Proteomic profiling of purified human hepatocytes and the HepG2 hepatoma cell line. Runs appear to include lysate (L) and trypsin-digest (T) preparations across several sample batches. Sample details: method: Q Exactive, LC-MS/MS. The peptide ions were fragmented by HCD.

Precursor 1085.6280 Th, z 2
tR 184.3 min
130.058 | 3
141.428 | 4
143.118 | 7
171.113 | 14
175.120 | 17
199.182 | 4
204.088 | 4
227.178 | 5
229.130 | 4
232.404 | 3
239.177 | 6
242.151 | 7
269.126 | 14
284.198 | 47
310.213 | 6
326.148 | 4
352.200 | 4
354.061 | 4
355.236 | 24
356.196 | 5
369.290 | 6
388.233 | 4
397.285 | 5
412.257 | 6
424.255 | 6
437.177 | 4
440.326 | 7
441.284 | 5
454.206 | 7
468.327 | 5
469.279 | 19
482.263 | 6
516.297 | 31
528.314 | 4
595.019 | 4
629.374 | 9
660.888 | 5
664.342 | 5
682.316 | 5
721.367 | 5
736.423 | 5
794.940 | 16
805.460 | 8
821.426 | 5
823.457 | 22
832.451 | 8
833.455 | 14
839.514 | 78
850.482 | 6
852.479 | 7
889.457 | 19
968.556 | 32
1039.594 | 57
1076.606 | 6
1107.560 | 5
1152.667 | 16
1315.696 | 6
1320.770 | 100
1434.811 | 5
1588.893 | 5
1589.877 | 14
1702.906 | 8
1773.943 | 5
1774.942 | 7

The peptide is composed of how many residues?
Residue count: 22.

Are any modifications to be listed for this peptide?
None to report.

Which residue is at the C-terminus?
Arginine, R.

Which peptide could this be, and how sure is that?
GILIAGGPGNPALAEPLIQNVR (99%)

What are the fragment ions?
- 143.12: a2
- 171.11: b2
- 175.12: y1
- 199.18: IL-CO internal
- 227.18: IL internal
- 242.15: IQ internal
- 269.13: PGN internal
- 284.20: b3
- 326.15: GPGN internal
- 355.24: LIQ internal
- 356.20: IQN internal
- 369.29: a4
- 388.23: y3
- 397.29: b4
- 440.33: a5
- 468.33: b5
- 469.28: LIQN internal
- 482.26: PALAE internal
- 516.30: y4
- 629.37: y5
- 660.89: y12²⁺
- 794.94: y15²⁺
- 823.46: y16²⁺
- 833.46: b10-NH3
- 839.51: y7
- 850.48: b10
- 968.56: y8
- 1039.59: y9
- 1152.67: y10
- 1320.77: y12
- 1434.81: y13
- 1588.89: y15

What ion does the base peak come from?
The signal at m/z 1320.770 is annotated y12: the last 12 residues (PALAEPLIQNVR), charge 1+.

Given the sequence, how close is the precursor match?
Theoretical m/z = 1085.6208, thus error = +6.7 ppm.

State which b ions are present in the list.
b2, b3, b4, b5 and b10.